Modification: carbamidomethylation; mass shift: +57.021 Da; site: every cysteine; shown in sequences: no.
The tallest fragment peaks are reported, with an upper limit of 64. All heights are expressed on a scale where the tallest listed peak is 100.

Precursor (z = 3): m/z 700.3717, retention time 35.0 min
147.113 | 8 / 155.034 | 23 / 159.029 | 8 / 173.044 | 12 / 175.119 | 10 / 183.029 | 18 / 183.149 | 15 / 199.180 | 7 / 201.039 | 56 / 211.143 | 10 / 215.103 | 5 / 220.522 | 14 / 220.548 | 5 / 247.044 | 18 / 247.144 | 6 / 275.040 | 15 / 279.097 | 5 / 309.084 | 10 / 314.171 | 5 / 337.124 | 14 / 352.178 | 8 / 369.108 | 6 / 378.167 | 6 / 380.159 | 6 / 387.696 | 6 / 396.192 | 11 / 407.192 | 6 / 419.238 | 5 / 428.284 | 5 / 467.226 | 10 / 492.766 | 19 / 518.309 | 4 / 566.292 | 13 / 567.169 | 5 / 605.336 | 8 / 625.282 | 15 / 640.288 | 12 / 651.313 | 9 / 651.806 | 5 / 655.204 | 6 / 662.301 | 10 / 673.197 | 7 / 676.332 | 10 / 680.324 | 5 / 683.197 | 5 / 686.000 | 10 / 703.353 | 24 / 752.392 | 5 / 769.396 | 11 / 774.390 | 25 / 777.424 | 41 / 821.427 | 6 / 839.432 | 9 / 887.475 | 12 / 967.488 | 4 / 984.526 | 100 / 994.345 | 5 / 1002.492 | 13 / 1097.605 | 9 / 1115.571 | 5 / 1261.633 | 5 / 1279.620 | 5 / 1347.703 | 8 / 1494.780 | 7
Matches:
1. KYDVVFSYLPLAHVYER | firm
Chemical formula: C101H147N23O26
Calculated mass: 2098.0888 Da
Precursor error: +2.1 ppm
From protein: Acyl-CoA synthetase (PF3D7_1238800, Q8I535)
Location: 402-418
Residues whose order the peaks leave open: K1-D3, Y15-E16
Peaks accounted for: {"y1+": 175.119, "y3+": 467.226, "y4+": 566.292, "y5+": 703.353, "y5++": 352.178, "y6+": 774.390, "y6++": 387.696, "y7+": 887.475, "y8+": 984.526, "y8++": 492.766, "y9+": 1097.605, "y11+": 1347.703, "y12+": 1494.780, "b3+": 407.192, "b5+": 605.336, "b6+": 752.392, "b7+": 839.432, "b8+": 1002.492, "b9+": 1115.571, "y8-NH3+": 967.488, "b7-H2O+": 821.427, "int. DVV": 314.171, "int. YDV": 378.167, "int. PLAH": 419.238, "int. PLAHV": 518.309}

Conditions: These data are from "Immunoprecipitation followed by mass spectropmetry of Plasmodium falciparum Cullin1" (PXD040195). The sample derives from Plasmodium falciparum 3D7. Experimental condition: material: parasite lysate (asexual erythrocytic stages); genotype: GFP-expressing control; treatment: GFP-Trap immunoprecipitation; time: asynchronous culture; medium: RPMI 1640-albumax with human erythrocytes; extract: GFP-Trap eluate, in-gel tryptic digest. Digestion was done with trypsin. Spectra from Q Exactive HF, fragmentation method HCD.